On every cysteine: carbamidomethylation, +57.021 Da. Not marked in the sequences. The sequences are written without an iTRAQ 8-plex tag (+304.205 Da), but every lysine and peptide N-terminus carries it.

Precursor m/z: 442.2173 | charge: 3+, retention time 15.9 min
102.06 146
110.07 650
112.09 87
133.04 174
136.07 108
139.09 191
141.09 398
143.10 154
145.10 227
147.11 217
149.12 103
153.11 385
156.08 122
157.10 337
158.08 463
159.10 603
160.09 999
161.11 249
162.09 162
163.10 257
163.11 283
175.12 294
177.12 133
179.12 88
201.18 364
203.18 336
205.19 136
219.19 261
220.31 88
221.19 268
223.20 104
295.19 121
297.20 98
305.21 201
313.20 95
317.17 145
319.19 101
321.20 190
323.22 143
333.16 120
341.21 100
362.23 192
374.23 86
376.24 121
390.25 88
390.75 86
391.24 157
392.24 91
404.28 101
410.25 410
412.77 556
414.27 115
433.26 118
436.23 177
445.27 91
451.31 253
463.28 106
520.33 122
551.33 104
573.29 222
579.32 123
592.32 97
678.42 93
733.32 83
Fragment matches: 175.12 -> y1; 436.23 -> y3; 573.29 -> y4; 733.32 -> y5; 362.23 -> b1; 463.28 -> b2; 592.32 -> b3; 445.27 -> b2-H2O; 102.06 -> imm E; 110.07 -> imm H; 112.09 -> imm R-NH3; 133.04 -> imm C(cam); 305.21 -> cleaved tag
First choice: GTECHNFR (very likely)
Modifications: only the fixed ones
Explained intensity: 19%
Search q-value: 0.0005
Protein match: C3H1-type domain-containing protein (C7M84_017604, A0A3R7QE04)
Location: 110-117
Taxon: Penaeus vannamei
Measured neutral mass: 1323.630 Da

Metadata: Source species: Penaeus vannamei. Sample details: material: hepatopancreas; treatment: white spot syndrome virus infection; time: 12 h post infection. The sample was digested using trypsin. The measurements were made on Q Exactive HF.